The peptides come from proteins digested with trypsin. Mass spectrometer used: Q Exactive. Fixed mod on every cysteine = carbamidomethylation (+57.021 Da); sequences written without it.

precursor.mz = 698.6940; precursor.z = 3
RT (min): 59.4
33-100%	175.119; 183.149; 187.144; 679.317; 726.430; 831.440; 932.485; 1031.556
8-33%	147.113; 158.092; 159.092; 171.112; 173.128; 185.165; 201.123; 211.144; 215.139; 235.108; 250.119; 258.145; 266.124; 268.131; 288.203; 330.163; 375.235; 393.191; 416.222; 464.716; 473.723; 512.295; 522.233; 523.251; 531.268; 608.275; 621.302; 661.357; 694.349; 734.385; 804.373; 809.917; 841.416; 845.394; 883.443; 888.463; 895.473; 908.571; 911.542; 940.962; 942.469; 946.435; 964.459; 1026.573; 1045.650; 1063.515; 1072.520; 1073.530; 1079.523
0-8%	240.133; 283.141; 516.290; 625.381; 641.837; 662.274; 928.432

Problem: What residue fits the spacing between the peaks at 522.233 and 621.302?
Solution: The residue matching the gap of 99.069 is valine (V), residue mass 99.068.

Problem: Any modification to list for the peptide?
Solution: No, none to report.

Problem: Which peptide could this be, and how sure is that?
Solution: HQVENAPSTVVTPLVEMSR
Reliability: very high, 99%
Next best: none close

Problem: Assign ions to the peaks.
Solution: y1 +R 175.119; y3 +MS 393.191; y4 +E 522.233; y5 +V 621.302; y6 +L 734.385; y7 +P 831.440; y7^2+ 416.222; y8 +T 932.485; y9 +V 1031.556; b2 +HQ 266.124; b5 +VEN 608.275; b6 +A 679.317; b10 1063.515; y1-NH3 158.092; b8-H2O 845.394; b9-H2O 946.435; b9-H2O^2+ 473.723; b10-H2O^2+ 523.251; TV-CO internal 173.128; PL-CO internal 183.149; TV internal 201.123; PL internal 211.144; NAP internal 283.141

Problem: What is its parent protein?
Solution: Uncharacterized protein (DPMN_154149, A0A9D4FPE1), residues 309 to 327 (shared; other genes: 1).

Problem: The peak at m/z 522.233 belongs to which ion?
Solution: The ion y4 gives the peak at m/z 522.233; it corresponds to the last 4 residues (EMSR), charge 1+.

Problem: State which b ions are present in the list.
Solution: b2, b5, b6 and b10.